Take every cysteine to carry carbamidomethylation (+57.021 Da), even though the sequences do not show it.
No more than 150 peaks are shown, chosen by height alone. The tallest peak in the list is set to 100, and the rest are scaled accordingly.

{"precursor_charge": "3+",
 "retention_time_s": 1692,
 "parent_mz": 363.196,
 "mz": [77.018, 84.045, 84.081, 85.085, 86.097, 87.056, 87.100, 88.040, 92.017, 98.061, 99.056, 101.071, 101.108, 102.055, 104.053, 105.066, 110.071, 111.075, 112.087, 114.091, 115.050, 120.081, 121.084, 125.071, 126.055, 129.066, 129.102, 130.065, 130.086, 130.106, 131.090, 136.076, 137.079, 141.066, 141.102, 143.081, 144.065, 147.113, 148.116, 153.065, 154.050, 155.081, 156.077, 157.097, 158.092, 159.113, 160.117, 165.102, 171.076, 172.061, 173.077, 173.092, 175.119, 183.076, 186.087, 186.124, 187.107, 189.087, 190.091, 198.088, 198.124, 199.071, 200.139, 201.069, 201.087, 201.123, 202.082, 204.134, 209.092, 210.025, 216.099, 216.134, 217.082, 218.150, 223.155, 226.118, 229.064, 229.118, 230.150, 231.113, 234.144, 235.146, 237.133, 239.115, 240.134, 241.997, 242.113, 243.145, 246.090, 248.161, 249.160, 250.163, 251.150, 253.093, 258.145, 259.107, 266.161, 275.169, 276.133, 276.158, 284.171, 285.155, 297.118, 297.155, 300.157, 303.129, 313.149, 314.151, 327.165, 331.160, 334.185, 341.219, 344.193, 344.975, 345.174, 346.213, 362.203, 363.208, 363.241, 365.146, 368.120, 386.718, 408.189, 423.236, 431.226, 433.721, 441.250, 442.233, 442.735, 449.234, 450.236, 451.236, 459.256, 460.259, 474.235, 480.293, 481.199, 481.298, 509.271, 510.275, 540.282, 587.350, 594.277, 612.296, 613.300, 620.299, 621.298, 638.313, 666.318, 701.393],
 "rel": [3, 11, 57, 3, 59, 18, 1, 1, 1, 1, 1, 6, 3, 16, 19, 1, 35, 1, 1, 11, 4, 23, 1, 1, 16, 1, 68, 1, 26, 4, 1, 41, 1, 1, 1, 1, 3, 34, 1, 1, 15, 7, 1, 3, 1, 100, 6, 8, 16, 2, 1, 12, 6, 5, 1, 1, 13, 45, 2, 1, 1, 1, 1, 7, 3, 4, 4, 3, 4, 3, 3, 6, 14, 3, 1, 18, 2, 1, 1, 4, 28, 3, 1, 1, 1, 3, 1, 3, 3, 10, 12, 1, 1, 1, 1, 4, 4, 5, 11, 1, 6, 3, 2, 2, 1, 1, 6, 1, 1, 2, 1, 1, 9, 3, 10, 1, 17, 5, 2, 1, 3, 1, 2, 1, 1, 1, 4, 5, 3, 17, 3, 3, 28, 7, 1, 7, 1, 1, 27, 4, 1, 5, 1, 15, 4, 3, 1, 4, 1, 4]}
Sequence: SVEANKPSGAK
P(correct): 99%
Modified residues: none
Bonds covered: 9 of 10
Order not shown by the fragments: P7-S8
Peak identities: 84.05: E-H2O immonium, 84.08: K-NH3 immonium, 85.09: K-NH3 immonium iso1, 87.06: N immonium, 101.11: K immonium, 102.06: E immonium, 129.10: y1-H2O, 130.09: y1-NH3, 130.11: y1-H2O iso1, 131.09: y1-NH3 iso1, 147.11: y1, 148.12: y1 iso1, 159.11: a2, 160.12: a2 iso1, 173.09: y4-NH3²⁺, 187.11: b2, 198.09: internal-SGA-H2O, 200.14: y2-H2O, 201.12: y2-NH3, 216.10: internal-SGA, 218.15: y2, 242.11: internal-PSG, 258.15: y3-NH3, 275.17: y3, 300.16: internal-VEA, 313.15: internal-PSGA, 314.15: internal-PSGA iso1, 334.19: y10³⁺, 344.19: y4-H2O, 345.17: y4-NH3, 386.72: y8²⁺, 441.25: y5-H2O, 442.23: y5-NH3, 459.26: y5, 460.26: y5 iso1, 587.35: y6, 612.30: b6-NH3, 613.30: b6-NH3 iso1, 701.39: y7

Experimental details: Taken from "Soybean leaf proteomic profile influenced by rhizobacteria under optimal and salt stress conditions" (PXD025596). Organism: Glycine max. Sample details: material: leaf; setting: growth chamber, vermiculite; time: 28 days after planting. Peptides were generated by digestion with trypsin. Data acquired on Q Exactive HF.